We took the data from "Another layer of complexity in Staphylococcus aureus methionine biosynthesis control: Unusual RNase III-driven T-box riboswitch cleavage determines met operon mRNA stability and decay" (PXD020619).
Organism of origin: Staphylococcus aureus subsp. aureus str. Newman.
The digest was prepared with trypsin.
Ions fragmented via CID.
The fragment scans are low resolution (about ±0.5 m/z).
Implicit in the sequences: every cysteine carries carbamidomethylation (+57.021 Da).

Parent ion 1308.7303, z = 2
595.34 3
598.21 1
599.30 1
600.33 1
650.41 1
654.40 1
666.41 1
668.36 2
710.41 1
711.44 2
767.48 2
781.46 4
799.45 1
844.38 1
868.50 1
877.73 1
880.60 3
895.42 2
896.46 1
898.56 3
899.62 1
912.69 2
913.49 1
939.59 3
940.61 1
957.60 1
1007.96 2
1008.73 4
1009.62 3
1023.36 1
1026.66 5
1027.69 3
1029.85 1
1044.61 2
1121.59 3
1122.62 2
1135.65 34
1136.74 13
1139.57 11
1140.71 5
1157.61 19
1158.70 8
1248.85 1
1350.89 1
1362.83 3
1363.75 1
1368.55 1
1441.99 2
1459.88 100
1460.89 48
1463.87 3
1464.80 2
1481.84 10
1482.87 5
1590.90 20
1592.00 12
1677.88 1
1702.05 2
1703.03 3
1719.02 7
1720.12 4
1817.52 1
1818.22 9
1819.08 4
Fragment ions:
ion	m/z
y7	595.34
y8 +A	666.41
y9 +T	767.48
y10 +T	868.50
y11 +A	939.59
y13 +PV	1135.65
y16 +GGI	1362.83
y17 +P	1459.88
y18 +M	1590.90
y19 +Q	1719.02
y20 +V	1818.22
b9	898.56
b10 +Q	1026.66
b11 +M	1157.61
b15	1481.84
y17-H2O	1441.99
y19-NH3	1702.05
b7-H2O	668.36
b8-H2O	781.46
b9-H2O	880.60
b10-H2O	1008.73
b11-H2O	1139.57
b15-H2O	1463.87
b9 iso1	899.62
y11 iso1	940.61
b10 iso1	1027.69
y13 iso1	1136.74
b11 iso1	1158.70
y16 iso1	1363.75
y17 iso1	1460.89
b15 iso1	1482.87
y18 iso1	1592.00
y19-NH3 iso1	1703.03
y19 iso1	1720.12
y20 iso1	1819.08
Peptide call: GIDSLLSIVQMPGGIPVATTAIGAAGAK(+8)
P(correct): 50%
Other contenders: GLDSLLSIVQMPGGIPVATTAIGAAGAK(+8) (50%)
I/L variants: identical fragment masses.
Observed mass: 2615.446 Da